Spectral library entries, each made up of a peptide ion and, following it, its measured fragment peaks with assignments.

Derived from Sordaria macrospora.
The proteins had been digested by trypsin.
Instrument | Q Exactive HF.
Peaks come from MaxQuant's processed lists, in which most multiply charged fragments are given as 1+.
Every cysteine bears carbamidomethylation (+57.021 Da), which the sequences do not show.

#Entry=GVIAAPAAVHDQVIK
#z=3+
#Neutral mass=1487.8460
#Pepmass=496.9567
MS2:
1. 110.072,"8" (imm(H))
2. 115.087,"6" (int(AA-CO))
3. 120.081,"12"
4. 129.103,"62" (a2)
5. 130.087,"8" (y1-NH3)
6. 136.076,"11"
7. 141.066,"3"
8. 141.103,"12" (int(AP-CO))
9. 143.082,"4" (int(AA))
10. 143.118,"10" (int(AV-CO))
11. 147.113,"15" (y1)
12. 157.097,"13" (b2)
13. 157.134,"13" (int(IA-CO))
14. 158.093,"3"
15. 159.077,"4"
16. 169.061,"3"
17. 169.098,"18" (int(AP))
18. 171.113,"3" (int(AV))
19. 175.119,"17"
20. 185.129,"24" (int(IA))
21. 185.165,"6"
22. 187.071,"3"
23. 187.108,"3"
24. 187.144,"4"
25. 201.125,"4"
26. 225.160,"3"
27. 240.135,"21" (int(AAP))
28. 256.166,"3" (int(IAA))
29. 260.197,"8" (y2)
30. 270.181,"12" (b3)
31. 311.171,"6" (int(AAPA))
32. 311.208,"5"
33. 318.124,"3"
34. 335.150,"17"
35. 339.202,"6" (int(PAAV))
36. 395.717,"4"
37. 414.247,"8"
38. 434.220,"17"
39. 480.223,"5" (int(VHDQ))
40. 487.325,"4" (y4)
41. 530.327,"4"
42. 536.280,"6"
43. 547.303,"6"
44. 551.310,"5"
45. 591.286,"4" (int(PAAVHD))
46. 602.356,"7" (y5)
47. 650.345,"3"
48. 692.353,"7"
49. 719.346,"9"
50. 721.366,"4"
51. 739.414,"29" (y6)
52. 779.403,"7"
53. 818.418,"16"
54. 821.408,"11"
55. 838.477,"12" (y7)
56. 894.432,"5"
57. 909.517,"26" (y8)
58. 931.493,"5"
59. 980.554,"24" (y9)
60. 991.569,"4"
61. 1077.607,"100" (y10)
62. 1078.625,"5"
63. 1148.646,"25" (y11)
64. 1219.680,"10" (y12)
END
Estimated confidence: 0.99